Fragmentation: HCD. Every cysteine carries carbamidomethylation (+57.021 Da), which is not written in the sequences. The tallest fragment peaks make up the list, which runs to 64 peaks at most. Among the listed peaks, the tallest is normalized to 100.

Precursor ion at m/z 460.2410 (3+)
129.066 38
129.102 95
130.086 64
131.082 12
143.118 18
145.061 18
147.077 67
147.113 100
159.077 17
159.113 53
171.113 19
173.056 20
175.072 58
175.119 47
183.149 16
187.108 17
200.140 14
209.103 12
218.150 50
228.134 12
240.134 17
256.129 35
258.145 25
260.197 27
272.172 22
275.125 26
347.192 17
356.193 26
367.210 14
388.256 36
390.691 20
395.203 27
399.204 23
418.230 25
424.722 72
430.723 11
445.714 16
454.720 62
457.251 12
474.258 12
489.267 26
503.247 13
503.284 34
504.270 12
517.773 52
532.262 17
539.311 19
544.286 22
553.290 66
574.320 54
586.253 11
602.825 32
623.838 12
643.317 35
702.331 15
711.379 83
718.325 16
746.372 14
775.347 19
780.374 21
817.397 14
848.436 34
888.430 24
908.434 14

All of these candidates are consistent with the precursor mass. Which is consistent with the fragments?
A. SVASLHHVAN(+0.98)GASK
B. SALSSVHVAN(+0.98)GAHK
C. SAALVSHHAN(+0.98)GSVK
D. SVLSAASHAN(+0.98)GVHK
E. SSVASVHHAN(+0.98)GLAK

Chosen: E (SSVASVHHAN(+0.98)GLAK). Matched b and y ions: 4 for A, 2 for B, 2 for C, 2 for D and 14 for E.

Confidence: 99%
Matched peaks:
mz,ion
147.113,y1
218.150,y2
388.256,y4
503.284,y5
574.320,y6
711.379,y7
356.193,y7++
848.436,y8
424.722,y8++
474.258,y9++
517.773,y10++
553.290,y11++
602.825,y12++
175.072,b2
129.102,y1-H2O
130.086,y1-NH3
200.140,y2-H2O
544.286,y11-H2O++
256.129,b3-H2O
147.077,a2
131.082,internal AS-CO
143.118,internal VA-CO
145.061,internal N(+0.98)G-CO
159.077,internal AS
159.113,internal SV-CO
171.113,internal VA
173.056,internal N(+0.98)G
187.108,internal SV
209.103,internal HA
240.134,internal SVA-H2O
258.145,internal SVA
275.125,internal HH
395.203,internal ASVH